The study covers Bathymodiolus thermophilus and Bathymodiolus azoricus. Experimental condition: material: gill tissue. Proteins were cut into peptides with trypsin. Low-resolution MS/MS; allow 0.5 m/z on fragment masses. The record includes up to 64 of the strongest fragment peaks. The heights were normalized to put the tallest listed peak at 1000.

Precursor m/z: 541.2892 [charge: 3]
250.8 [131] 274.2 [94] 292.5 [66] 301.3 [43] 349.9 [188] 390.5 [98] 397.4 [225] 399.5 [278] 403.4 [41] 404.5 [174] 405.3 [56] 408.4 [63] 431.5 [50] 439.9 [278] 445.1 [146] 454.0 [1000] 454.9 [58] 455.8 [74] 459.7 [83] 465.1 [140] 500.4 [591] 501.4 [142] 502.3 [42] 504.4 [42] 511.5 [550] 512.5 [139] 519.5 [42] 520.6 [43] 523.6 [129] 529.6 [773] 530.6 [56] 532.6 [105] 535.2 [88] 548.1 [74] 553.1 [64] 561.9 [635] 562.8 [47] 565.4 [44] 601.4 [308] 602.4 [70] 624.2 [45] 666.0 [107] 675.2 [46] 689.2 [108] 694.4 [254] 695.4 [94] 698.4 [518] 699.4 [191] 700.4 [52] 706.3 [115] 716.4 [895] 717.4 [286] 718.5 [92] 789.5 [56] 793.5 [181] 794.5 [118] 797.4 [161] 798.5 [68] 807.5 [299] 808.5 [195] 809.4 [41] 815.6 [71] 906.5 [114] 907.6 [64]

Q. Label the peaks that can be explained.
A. y2+ (274.2) | y3+ (403.4) | y4+ (500.4) | y4++ (250.8) | y5+ (601.4) | y5++ (301.3) | y6+ (716.4) | y7+ (815.6) | y7++ (408.4) | y8++ (465.1) | y9++ (529.6) | b5+ (565.4) | b6+ (694.4) | b7+ (807.5) | b7++ (404.5) | b8+ (906.5) | b8++ (454.0) | b9++ (511.5) | b10++ (561.9) | y7-H2O+ (797.4) | y8-H2O++ (455.8) | b7-H2O+ (789.5) | b12-H2O++ (666.0) | y12++ or y6-H2O+ (698.4) | y4+ iso1 (501.4) | y5+ iso1 (602.4) | b6+ iso1 (695.4) | y6+ iso1 (717.4) | b7+ iso1 (808.5) | b8+ iso1 (907.6)

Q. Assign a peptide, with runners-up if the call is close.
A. INHTVELVDTPEVR
P(correct): 0.99

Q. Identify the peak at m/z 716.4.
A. m/z 716.4 represents y6+, namely the last 6 residues (DTPEVR), charge 1+.

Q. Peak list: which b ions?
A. b5, b6, b7, b8, b9 and b10.

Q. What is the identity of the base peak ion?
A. Assignment for m/z 454.0: b8++, i.e. the first 8 residues (INHTVELV), charge 2+.